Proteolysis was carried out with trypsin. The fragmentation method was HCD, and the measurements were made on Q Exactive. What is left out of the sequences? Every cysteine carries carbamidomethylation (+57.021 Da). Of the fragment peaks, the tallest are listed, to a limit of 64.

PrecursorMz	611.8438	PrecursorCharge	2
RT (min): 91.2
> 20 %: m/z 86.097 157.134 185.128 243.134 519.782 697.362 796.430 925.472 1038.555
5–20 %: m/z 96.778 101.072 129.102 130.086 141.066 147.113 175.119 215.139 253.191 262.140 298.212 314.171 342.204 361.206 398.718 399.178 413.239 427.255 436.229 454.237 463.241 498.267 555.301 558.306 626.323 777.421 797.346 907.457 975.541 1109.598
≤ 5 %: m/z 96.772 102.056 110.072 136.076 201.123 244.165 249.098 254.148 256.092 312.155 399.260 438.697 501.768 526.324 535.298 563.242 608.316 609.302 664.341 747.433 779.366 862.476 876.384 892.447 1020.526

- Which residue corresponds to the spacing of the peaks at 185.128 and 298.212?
  Subtraction gives 113.084, which matches the residue mass of leucine or isoleucine (L/I) (113.084).

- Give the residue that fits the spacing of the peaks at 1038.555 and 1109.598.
  The spacing of 71.043 matches alanine (A), whose residue mass is 71.037.

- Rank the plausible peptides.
  1. IALEVAQHVDK - 99%

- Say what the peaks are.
  147.113 y1
262.140 y2
361.206 y3
498.267 y4
626.323 y5
697.362 y6
796.430 y7
398.718 y7^2
925.472 y8
463.241 y8^2
1038.555 y9
519.782 y9^2
1109.598 y10
555.301 y10^2
185.128 b2
298.212 b3
427.255 b4
526.324 b5
862.476 b8
129.102 y1-18
130.086 y1-17
608.316 y5-18
609.302 y5-17
907.457 y8-18
454.237 y8-18^2
157.134 a2
399.260 a4
215.139 int. LE-28
243.134 int. LE
314.171 int. ALE
342.204 int. LEV
413.239 int. ALEV
436.229 int. VAQH
86.097 imm L/I
101.072 imm Q
102.056 imm E
110.072 imm H